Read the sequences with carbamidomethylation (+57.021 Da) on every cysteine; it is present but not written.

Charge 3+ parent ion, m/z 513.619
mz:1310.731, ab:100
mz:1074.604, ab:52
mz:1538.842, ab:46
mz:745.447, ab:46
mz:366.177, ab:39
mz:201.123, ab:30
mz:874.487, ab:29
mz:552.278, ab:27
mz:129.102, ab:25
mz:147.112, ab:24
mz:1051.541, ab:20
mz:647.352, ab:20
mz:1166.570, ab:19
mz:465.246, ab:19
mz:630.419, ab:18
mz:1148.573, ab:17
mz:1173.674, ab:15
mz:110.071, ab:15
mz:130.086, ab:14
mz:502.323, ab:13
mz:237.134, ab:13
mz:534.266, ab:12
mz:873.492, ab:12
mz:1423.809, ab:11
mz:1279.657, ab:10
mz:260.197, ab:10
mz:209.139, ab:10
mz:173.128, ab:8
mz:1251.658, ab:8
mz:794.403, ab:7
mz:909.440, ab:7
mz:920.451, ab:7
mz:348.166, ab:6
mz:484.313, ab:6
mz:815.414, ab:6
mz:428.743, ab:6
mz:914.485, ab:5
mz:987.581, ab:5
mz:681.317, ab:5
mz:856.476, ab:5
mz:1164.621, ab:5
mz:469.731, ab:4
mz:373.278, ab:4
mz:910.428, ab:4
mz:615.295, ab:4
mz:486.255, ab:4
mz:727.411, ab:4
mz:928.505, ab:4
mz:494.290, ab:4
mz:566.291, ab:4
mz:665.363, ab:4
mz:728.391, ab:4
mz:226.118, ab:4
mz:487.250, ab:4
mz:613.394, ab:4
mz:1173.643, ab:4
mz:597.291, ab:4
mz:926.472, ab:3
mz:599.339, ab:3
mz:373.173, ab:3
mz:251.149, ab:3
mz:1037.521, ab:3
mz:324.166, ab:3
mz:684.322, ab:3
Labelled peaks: y1+ = 147.112; y2+ = 260.197; y3+ = 373.278; y4+ = 502.323; y5+ = 630.419; y6+ = 745.447; y7+ = 874.487; y8+ = 987.581; y8++ = 494.290; y9+ = 1074.604; y10+ = 1173.674; y11+ = 1310.731; y12+ = 1423.809; b3+ = 366.177; b4+ = 465.246; b5+ = 552.278; b6+ = 665.363; b7+ = 794.403; b9+ = 1037.521; b10+ = 1166.570; b11+ = 1279.657; y1-H2O+ = 129.102; y1-NH3+ = 130.086; y4-H2O+ = 484.313; y5-NH3+ = 613.394; y7-H2O+ = 856.476; y7-H2O++ = 428.743; b3-H2O+ = 348.166; b5-H2O+ = 534.266; b6-H2O+ = 647.352; a2+ = 201.123; a11+ = 1251.658; prec+ = 1538.842; int. HV-CO = 209.139; int. HV = 237.134; int. LH = 251.149; int. HVS = 324.166; int. EDK = 373.173; int. IEDK = 486.255; Imm-H = 110.071
Interpretation: DLHVSIEDKEILK (0.99)
Chemical formula: C68H115N17O23
Intensity explained: 83%
Bonds covered: 12 of 12
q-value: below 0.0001
Precursor neutral mass: 1537.835 Da

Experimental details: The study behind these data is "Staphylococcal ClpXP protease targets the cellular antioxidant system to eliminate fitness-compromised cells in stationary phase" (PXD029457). The sample was prepared from Staphylococcus aureus. Peptides were generated by digestion with trypsin. Measurements were performed with Orbitrap Fusion Lumos as the instrument.